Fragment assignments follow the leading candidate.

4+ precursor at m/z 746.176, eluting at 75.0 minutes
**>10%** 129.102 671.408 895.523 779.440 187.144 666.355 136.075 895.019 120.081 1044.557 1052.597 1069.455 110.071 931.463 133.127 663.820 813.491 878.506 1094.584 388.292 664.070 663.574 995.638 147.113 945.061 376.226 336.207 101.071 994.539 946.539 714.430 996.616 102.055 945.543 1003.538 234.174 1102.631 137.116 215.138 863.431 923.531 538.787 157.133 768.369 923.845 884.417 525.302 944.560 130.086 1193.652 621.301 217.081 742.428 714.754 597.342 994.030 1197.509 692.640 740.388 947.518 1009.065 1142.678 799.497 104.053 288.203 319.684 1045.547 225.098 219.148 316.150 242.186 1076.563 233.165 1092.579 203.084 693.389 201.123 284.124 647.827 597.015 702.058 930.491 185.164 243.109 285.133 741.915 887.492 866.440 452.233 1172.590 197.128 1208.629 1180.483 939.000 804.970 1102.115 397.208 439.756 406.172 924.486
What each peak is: 147.113 y1+ | 388.292 y3+ | 671.408 y6+ | 336.207 y6++ | 799.497 y7+ | 995.638 y9+ | 1142.678 y10+ | 813.491 y14++ | 895.019 y15++ | 597.015 y15+++ | 944.560 y16++ | 1009.065 y17++ | 1052.597 y18++ | 702.058 y18+++ | 1102.115 y19++ | 692.640 y24++++ | 215.138 b2+ | 666.355 b6+ | 779.440 b7+ | 878.506 b8+ | 439.756 b8++ | 1094.584 b10+ | 1193.652 b11+ | 994.030 b17++ | 129.102 y1-H2O+ | 130.086 y1-NH3+ | 804.970 y14-NH3++ | 197.128 b2-H2O+ | 947.518 b9-H2O+ | 1076.563 b10-H2O+ | 538.787 b10-H2O++ | 187.144 a2+ | 741.915 p-NH3++++ | 201.123 int LS | 217.081 int SE | 225.098 int SH | 242.186 int LK | 243.109 int NQ | 284.124 int PAD | 316.150 int VSE | 397.208 int PADL | 406.172 int YNQ | 525.302 int PADLK | 101.071 Q immonium | 102.055 E immonium | 110.071 H immonium | 120.081 F immonium | 136.075 Y immonium | 895.523 y15++ 13C | 945.061 y16++ 13C | 994.539 b17++ 13C
Peptide candidates: {"TLSHNLLVSEVYNQLKFPVKPADLKK": "99%"}
Intensity explained: 60% | Observed mass: 2980.675 Da | Order not fixed by the main ion series: T1-L2, S3-L6, N13-K16, P18-V19, P21-D23, L24-K25

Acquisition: The sample was taken from Homo sapiens. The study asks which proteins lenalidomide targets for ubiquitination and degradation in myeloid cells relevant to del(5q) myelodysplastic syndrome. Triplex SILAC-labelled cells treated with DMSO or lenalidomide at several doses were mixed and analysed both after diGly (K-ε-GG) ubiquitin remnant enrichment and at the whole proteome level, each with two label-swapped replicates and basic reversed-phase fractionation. Conditions of this sample: extract: whole proteome; method: triplex SILAC (light/medium/heavy), basic reversed-phase fractionation, Q Exactive; silac mix: light lenalidomide 1 uM, medium lenalidomide 10 uM, heavy DMSO; fraction: 09. Enzymatic digestion was performed using trypsin. Fragmented by HCD.